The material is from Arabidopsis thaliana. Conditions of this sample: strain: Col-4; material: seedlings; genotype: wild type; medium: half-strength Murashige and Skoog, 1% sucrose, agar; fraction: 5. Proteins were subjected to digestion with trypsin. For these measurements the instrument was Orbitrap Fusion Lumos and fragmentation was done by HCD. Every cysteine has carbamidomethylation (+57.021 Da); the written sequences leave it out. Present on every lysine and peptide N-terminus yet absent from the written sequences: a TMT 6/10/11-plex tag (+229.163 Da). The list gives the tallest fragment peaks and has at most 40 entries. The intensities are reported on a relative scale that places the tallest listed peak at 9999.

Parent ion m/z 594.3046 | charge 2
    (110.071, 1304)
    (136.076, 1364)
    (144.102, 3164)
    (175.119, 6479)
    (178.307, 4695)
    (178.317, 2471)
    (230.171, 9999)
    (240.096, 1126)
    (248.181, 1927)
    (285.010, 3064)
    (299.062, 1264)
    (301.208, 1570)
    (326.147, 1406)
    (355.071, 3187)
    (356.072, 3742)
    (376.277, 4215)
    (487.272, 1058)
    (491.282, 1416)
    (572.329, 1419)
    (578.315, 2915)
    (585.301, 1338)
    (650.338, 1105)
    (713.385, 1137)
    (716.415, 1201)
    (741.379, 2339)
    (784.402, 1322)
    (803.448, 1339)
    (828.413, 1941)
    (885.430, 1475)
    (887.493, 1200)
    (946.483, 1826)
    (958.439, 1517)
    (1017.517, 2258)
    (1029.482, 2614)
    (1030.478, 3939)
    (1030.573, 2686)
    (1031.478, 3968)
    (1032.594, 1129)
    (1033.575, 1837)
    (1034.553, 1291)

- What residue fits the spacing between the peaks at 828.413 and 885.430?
  They sit 57.017 apart, and that matches glycine (G) (residue mass 57.021).

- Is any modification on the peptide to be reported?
  No, nothing to report.

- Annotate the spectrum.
  immonium Y (136.076), y1 (175.119), intact tag (230.171), b3 (491.282), b4 (578.315), parent-H2O++ (585.301), a5 (713.385), b5 (741.379), b6 (828.413), b7 (885.430)

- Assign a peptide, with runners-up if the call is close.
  {"GGFSYSGQR": "high, 99%"}

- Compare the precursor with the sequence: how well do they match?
  The m/z calculates to 594.3040, so the error is +1.1 ppm.

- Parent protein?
  NADP-dependent glyceraldehyde-3-phosphate dehydrogenase (ALDH11A3, Q1WIQ6), residues 289 to 297; the same sequence is also encoded elsewhere (other genes: 2).

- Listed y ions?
  y1.